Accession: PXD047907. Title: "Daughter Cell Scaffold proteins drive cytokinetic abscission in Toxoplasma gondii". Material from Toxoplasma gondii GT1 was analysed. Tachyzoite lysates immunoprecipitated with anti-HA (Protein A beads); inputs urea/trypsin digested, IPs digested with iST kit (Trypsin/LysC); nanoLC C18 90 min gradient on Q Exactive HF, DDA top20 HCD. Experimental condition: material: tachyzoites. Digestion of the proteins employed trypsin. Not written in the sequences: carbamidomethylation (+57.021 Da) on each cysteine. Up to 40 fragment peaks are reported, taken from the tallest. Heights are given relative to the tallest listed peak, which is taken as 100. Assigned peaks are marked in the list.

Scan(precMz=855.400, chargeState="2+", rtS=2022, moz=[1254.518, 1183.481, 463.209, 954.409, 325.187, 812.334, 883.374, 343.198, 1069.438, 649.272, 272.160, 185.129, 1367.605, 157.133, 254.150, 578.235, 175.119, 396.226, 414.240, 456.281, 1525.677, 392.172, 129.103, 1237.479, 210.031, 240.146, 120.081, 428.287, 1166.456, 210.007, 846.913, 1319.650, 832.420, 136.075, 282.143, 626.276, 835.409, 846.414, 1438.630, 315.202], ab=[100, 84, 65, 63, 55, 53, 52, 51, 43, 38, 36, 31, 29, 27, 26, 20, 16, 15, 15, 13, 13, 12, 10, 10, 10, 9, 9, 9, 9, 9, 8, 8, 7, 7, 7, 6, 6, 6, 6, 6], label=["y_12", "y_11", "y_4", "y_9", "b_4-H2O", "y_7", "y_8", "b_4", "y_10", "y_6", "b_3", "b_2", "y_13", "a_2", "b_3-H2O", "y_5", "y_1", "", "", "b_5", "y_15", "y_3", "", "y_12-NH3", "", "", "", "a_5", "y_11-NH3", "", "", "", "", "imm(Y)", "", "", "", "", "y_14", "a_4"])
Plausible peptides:
1. AISALANDAAYADAGCR 0.99
Mods: only the fixed ones; Formula: C70H112N22O26S; Theoretical neutral mass: 1708.7839 Da; Explained intensity: 87%; Cleavages seen: 14 of 16; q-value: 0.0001